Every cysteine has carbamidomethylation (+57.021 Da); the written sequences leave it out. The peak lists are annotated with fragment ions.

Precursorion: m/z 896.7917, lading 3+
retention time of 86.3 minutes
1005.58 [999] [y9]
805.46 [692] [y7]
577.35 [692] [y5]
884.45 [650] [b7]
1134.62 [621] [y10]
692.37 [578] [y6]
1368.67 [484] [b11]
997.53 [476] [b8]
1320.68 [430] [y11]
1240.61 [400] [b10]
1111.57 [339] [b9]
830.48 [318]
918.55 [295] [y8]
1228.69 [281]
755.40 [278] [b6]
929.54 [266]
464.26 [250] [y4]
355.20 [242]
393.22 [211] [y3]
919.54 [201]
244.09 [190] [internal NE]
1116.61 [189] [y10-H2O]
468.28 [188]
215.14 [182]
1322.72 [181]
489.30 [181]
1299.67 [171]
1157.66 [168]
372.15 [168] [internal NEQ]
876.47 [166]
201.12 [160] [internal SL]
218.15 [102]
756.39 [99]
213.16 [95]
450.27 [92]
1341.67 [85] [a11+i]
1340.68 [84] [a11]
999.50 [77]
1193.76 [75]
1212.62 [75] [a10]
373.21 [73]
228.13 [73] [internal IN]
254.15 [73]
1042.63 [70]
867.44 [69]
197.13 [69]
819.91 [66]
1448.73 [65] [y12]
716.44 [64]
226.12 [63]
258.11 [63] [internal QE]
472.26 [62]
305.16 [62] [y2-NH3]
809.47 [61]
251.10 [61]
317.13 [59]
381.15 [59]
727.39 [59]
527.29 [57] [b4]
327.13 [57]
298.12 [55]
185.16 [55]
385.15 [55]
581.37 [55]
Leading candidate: IQERIDEINEQWESLIDLAAFR [very strong]
PTMs: none
Molecular formula: C119H186N32O39
Calculated monoisotopic mass: 2687.3555 Da
Mass error: -0.8 ppm
Explained intensity: 67%
Backbone bonds with an ion: 15 of 21
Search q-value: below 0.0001
Protein match: Uncharacterized protein (DPMN_099620, A0A9D4R7E4)
Position in protein: 33-54
Taxon: Dreissena polymorpha

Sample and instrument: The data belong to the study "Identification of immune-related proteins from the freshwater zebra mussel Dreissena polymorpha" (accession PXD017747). Organism of origin: Dreissena polymorpha. The digestion used trypsin. Measurements were performed with Q Exactive HF as the instrument.